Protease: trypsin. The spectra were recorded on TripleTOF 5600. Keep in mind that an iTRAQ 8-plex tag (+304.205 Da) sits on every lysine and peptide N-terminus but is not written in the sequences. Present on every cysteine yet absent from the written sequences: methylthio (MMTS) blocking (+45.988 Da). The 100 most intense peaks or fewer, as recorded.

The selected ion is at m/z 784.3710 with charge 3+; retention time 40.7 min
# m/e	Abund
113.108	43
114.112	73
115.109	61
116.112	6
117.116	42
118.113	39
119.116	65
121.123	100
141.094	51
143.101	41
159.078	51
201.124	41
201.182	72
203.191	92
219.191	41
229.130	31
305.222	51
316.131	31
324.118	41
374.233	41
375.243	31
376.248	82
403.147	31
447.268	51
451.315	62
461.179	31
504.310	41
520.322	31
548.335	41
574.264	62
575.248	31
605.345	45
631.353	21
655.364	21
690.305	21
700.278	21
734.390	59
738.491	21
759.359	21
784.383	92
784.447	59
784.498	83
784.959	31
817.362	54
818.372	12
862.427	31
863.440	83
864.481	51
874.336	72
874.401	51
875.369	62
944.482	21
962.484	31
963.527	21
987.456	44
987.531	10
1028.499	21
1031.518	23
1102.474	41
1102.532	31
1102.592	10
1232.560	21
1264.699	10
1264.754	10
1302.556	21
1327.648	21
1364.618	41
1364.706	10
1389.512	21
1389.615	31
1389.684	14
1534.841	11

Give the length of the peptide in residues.
The peptide is 20 residues long.

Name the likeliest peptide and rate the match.
AATGEEVSAEDLGGADLHCR (prob. 99%)

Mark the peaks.
- 113.108: reporter ion
- 114.112: reporter ion
- 115.109: reporter ion
- 116.112: reporter ion
- 117.116: reporter ion
- 118.113: reporter ion
- 119.116: reporter ion
- 121.123: reporter ion
- 324.118: y2+
- 376.248: b1+
- 403.147: SAED internal
- 461.179: y3+
- 548.335: b3+
- 574.264: y4+
- 605.345: b4+
- 734.390: b5+
- 863.440: b6+
- 944.482: b7-H2O+
- 987.456: y9+
- 1031.518: b8-H2O+
- 1102.474: y10+
- 1302.556: y12+
- 1389.615: y13+